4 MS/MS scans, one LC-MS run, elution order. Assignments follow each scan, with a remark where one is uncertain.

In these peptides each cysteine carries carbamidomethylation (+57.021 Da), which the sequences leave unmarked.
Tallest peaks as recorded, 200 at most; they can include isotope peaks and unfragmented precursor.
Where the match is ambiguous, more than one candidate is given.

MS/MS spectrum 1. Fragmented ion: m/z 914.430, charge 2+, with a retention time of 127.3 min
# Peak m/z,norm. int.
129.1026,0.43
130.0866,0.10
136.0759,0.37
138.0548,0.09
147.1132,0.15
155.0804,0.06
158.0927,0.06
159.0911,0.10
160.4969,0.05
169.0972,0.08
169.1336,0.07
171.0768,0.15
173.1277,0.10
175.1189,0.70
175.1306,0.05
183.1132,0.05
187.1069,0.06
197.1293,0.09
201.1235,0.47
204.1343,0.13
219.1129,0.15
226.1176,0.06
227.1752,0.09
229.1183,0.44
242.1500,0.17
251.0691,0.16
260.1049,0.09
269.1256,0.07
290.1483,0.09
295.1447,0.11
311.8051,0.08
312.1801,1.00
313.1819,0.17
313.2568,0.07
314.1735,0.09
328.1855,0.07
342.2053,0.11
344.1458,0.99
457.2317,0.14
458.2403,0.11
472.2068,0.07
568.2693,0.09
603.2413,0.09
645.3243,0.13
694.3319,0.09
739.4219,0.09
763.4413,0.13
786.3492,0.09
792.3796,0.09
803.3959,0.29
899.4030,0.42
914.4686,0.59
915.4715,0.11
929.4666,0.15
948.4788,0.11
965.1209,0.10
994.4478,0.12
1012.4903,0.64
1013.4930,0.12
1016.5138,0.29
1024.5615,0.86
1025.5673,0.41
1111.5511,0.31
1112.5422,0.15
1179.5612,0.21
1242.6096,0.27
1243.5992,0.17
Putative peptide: IDDLQ(deam)MVLNQTEDHR, 0.95
Peak labels:
312.18	y2
344.15	b3
175.12	y1
1012.49	y8
201.12	a2
229.12	b2
899.40	y7
1111.55	y9
1242.61	y10
313.18	y2 isotope
929.47	b8
457.23	b4
1013.49	y8 isotope
568.27	b5-H2O
158.09	y1-NH3

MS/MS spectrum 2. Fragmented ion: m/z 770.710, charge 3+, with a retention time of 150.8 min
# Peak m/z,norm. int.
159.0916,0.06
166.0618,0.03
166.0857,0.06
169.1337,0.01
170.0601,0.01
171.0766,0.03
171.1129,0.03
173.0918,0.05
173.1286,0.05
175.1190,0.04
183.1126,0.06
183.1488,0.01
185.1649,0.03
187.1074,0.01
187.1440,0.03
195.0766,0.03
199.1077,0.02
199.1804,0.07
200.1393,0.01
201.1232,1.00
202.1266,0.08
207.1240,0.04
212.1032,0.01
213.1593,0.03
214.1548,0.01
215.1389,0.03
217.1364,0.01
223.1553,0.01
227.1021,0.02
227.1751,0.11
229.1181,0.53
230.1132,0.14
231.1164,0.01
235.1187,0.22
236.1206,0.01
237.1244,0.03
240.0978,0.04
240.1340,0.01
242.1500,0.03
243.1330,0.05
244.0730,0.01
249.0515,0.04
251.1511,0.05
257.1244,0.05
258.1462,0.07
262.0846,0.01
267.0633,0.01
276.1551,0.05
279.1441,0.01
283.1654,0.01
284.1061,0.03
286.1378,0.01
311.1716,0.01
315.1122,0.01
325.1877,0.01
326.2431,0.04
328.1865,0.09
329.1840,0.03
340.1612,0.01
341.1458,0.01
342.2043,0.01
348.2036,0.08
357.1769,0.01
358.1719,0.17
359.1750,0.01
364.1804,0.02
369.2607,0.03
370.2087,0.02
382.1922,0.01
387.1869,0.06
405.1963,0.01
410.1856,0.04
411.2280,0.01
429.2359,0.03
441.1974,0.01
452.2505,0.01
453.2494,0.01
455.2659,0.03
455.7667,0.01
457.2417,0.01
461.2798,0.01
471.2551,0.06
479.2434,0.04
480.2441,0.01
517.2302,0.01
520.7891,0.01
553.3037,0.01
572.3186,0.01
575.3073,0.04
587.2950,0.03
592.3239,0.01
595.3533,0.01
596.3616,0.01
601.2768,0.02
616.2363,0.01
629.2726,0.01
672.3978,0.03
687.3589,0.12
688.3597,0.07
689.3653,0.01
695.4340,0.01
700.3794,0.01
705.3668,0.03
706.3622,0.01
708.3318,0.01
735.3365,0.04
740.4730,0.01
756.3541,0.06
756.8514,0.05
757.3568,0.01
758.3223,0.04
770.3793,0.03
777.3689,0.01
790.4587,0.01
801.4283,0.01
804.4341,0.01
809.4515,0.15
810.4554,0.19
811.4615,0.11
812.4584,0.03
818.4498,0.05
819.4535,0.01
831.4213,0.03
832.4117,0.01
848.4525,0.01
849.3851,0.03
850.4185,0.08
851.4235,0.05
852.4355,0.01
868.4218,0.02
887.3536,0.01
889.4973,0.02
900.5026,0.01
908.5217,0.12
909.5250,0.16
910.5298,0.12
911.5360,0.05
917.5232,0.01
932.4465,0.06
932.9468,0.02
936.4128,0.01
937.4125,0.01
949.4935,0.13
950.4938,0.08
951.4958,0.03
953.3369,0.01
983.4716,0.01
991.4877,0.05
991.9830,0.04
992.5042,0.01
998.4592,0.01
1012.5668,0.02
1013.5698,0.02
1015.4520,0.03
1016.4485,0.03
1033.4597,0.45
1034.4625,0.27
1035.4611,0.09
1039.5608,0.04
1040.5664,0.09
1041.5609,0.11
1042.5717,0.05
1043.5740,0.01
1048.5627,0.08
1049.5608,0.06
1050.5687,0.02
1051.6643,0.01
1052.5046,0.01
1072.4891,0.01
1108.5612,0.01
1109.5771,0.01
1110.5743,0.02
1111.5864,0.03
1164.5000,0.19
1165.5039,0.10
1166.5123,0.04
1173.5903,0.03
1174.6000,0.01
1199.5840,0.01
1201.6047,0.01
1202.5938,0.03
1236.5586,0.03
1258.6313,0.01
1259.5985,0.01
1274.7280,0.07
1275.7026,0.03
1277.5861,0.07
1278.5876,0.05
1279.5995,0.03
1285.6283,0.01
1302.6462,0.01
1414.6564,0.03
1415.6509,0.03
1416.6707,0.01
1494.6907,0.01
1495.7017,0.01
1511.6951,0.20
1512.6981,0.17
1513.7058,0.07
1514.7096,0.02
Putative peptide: DLVTQQLPHLMPSNCGLEEK at M+1, 0.65 / DLVTQQ(deam)LPHLMPSNCGLEEK, 0.15 / DLVTQ(deam)QLPHLMPSNCGLEEK, 0.10
Peak labels (top candidate):
201.12	a2
229.12	b2
1033.46	y9
1034.46	y9 isotope
235.12	internal PH
1511.70	y13
1164.50	y10
1512.70	y13 isotope
358.17	internal TQQ
230.11	internal TQ
687.36	b12^2
1165.50	y10 isotope
328.19	b3
1035.46	y9 2nd isotope
202.13	a2 isotope
348.20	internal LPH
1277.59	y11
1513.71	y13 2nd isotope
258.15	y2-H2O
387.19	y3-H2O
932.45	y16-NH3^2
756.35	y13^2
471.26	internal TQQL
276.16	y2
756.85	y13^2 isotope
257.12	internal QQ
251.15	internal HL
1278.59	y11 isotope
991.49	y17^2
243.13	internal LE
991.98	y17^2 isotope
479.24	internal PHLM
575.31	y5
207.12	internal PH-CO
735.34	y6
1166.51	y10 2nd isotope
1016.45	y9-NH3
1415.65	y12 isotope
242.15	internal QL
1279.60	y11 2nd isotope
171.11	internal GL
849.39	y7
1414.66	y12
215.14	internal LE-CO
185.16	internal LV-CO
329.18	internal VTQ
1015.45	y9-H2O
770.38	precursor^3
429.24	b4
213.16	internal LV
370.21	internal QQL
932.95	y16-NH3^2 isotope
868.42	y15-NH3^2
1514.71	y13 3rd isotope
457.24	internal VTQQ
1494.69	y13-NH3
359.18	internal TQQ isotope
480.24	internal PHLM isotope
936.41	y8
212.10	internal TQ-H2O
382.19	internal HLM
1495.70	y13-NH3 isotope
236.12	internal PH isotope
405.20	y3
231.12	internal TQ isotope
214.15	internal QL-CO
411.23	b4-H2O
223.16	internal HL-CO
340.16	internal TQQ-H2O
937.41	y8 isotope
1259.60	y11-H2O
629.27	internal PSNCGL
517.23	y9^2
757.36	y13^2 2nd isotope
311.17	internal VTQ-H2O

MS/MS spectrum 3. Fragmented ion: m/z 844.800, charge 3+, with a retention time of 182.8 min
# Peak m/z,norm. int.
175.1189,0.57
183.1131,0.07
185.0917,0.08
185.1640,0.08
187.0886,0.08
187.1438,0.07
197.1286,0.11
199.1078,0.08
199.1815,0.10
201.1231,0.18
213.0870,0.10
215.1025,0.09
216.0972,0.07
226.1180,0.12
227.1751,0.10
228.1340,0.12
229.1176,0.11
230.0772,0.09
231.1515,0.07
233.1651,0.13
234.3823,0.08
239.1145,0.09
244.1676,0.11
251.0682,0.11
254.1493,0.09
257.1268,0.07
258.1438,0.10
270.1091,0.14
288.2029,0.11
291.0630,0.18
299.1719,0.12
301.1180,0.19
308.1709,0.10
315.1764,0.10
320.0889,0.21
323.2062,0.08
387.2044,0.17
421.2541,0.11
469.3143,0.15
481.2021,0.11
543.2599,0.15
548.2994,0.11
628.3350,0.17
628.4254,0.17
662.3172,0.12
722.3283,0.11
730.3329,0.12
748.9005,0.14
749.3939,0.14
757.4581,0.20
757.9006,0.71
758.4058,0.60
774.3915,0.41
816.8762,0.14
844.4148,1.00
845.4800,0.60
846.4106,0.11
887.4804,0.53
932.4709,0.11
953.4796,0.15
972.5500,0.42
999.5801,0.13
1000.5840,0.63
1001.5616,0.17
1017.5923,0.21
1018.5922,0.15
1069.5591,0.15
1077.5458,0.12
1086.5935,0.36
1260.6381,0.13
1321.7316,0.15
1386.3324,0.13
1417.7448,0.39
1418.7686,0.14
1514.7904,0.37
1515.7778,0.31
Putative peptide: QQLNIHGLLPPSFNSQEIQVLR at M+1, 0.90
Peak labels:
757.90	y13^2
1000.58	b9-H2O isotope
758.41	y13^2 isotope
175.12	y1
887.48	b8-NH3
972.55	y8
774.39	b7-NH3
1417.74	y12
1514.79	y13
1086.59	y9
1017.59	b9
757.46	y6
387.20	b7-H2O^2
628.43	y5
1069.56	y9-NH3
543.26	internal PPSFN
1018.59	b9 isotope
749.39	y13-NH3^2
748.90	y13-H2O^2
999.58	b9-H2O
228.13	internal LN
421.25	internal IHGL
288.20	y2
227.18	internal LL
308.17	internal IHG
199.18	internal LL-CO
239.11	b2-H2O
185.09	internal PS
216.10	internal SQ
257.13	b2

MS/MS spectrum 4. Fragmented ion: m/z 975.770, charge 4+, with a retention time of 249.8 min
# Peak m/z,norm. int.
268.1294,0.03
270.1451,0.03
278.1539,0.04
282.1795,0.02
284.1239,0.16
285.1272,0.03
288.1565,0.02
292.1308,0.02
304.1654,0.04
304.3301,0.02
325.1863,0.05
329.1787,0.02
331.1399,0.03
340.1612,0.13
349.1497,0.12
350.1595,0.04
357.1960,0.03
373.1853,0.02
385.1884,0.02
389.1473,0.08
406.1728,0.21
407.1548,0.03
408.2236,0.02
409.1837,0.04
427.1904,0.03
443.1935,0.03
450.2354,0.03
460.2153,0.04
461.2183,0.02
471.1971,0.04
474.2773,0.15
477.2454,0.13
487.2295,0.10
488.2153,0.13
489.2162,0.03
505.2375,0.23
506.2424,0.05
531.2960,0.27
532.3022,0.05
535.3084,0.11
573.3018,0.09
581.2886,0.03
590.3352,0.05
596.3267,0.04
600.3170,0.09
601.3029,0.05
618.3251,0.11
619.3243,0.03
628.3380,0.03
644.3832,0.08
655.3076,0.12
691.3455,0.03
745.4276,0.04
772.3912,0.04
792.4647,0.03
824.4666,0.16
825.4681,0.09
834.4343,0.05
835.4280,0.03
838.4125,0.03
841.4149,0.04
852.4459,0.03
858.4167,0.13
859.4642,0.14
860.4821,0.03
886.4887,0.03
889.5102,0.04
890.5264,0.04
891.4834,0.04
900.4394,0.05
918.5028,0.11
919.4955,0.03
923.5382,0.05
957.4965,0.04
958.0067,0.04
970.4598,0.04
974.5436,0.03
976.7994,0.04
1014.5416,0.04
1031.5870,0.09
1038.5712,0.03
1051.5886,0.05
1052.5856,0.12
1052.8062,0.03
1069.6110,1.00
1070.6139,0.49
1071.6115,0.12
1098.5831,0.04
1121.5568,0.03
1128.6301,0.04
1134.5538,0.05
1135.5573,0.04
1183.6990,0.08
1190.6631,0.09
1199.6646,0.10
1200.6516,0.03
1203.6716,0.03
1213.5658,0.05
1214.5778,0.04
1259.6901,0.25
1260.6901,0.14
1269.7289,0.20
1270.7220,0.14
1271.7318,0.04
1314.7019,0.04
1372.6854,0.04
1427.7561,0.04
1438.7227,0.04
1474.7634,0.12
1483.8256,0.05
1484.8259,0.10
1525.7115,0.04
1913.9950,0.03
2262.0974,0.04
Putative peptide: NSFGVIPSTPLAIHTPLMPN(deam)QSIDVSLPLNTLGPVMK, 0.45 / NSFGVIPSTPLAIHTPLMPNQ(deam)SIDVSLPLNTLGPVMK, 0.30 / NSFGVIPSTPLAIHTPLMPNQSIDVSLPLNTLGPVMK at M+1, 0.10
Peak labels (top candidate):
1069.61	y10
1070.61	y10 isotope
531.30	y5
505.24	b5
406.17	b4
1269.73	y12
474.28	y4
1270.72	y12 isotope
859.46	y8
488.22	b5-NH3
477.25	a5
349.15	b3
1071.61	y10 2nd isotope
1052.59	y10-NH3
535.31	y10^2
618.33	b6
487.23	b5-H2O
1484.83	y14 isotope
600.32	b6-H2O
644.38	y6
389.15	b4-NH3
1483.83	y14
590.34	a6
601.30	b6-NH3
325.19	internal PLN
506.24	b5 isotope
532.30	y5 isotope
1051.59	y10-H2O
304.17	internal FGV
745.43	y7
1271.73	y12 2nd isotope
278.15	y2
619.32	b6 isotope
331.14	b3-H2O
489.22	b5-NH3 isotope
385.19	internal GPVM
282.18	internal PLA
292.13	internal SFG

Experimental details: Organism of origin: Homo sapiens. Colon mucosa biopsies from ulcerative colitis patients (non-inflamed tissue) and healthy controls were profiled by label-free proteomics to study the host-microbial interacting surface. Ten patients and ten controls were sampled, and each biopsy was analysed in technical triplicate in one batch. Experimental condition: material: colon mucosa biopsy (sigmoid); clinical group: healthy control; method: nanoLC C18, Q Exactive Plus, positive DDA, label-free. Proteins were cut into peptides with trypsin. The method of fragmentation was HCD.